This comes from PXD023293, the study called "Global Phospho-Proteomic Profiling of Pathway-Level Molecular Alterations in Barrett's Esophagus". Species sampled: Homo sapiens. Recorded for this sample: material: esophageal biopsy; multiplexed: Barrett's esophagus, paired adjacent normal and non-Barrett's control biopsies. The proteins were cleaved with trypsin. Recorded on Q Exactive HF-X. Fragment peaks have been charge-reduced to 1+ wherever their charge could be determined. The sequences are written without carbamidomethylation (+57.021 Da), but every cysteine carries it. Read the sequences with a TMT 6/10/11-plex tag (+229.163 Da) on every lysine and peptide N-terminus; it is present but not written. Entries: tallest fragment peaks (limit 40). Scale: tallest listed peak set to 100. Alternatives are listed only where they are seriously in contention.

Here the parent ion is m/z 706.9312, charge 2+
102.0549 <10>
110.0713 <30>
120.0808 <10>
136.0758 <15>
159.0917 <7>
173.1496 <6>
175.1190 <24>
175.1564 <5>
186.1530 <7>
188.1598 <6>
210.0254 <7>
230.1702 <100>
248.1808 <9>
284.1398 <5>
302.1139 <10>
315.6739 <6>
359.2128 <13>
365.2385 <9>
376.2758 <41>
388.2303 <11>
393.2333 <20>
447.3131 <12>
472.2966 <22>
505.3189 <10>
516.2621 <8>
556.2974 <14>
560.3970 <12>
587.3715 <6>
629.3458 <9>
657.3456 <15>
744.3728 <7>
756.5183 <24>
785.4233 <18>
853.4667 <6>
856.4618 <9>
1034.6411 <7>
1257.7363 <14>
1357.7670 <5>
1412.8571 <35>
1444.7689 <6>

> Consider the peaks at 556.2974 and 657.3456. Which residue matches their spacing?
The difference is 101.0482, which corresponds to threonine (T), residue mass 101.0477.

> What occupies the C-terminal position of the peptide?
Lysine, K.

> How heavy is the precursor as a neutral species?
The expression (m/z − 1.00728) × 2 evaluates to 1411.848 Da.

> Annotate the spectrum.
136.0758 is immonium Y | 230.1702 is tag ion | 365.2385 is a1 | 376.2758 is y1 | 393.2333 is b1 | 447.3131 is y2 | 556.2974 is b2 | 560.3970 is y3 | 629.3458 is a3 | 657.3456 is b3 | 756.5183 is y5 | 853.4667 is b5 | 1412.8571 is prec

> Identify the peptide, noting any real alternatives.
1. YYTPVLAK: very strong

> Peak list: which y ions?
y1, y2, y3 and y5.

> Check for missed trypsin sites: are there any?
None.

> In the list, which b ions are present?
b1, b2, b3 and b5.